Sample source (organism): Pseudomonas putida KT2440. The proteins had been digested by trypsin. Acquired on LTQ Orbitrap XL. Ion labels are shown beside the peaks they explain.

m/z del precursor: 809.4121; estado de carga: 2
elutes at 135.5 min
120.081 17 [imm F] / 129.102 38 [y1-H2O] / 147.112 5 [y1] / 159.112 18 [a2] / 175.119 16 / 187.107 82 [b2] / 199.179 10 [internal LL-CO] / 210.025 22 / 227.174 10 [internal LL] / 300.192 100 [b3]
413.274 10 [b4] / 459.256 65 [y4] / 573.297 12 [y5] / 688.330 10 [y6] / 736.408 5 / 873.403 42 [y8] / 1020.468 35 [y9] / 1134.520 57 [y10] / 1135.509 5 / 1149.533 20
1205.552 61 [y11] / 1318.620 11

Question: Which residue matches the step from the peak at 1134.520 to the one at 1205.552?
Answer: The step is 71.032; alanine (A) has residue mass 71.037 and matches it.

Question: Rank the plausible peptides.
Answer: {"SVLLANFNADNPQSK": "99%"}

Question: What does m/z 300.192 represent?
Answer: m/z 300.192 is b3: the first 3 residues (SVL), charge 1+.

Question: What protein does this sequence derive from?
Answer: Uroporphyrin-III C-methyltransferase (PP_0188, Q88RE3), residues 315 to 329.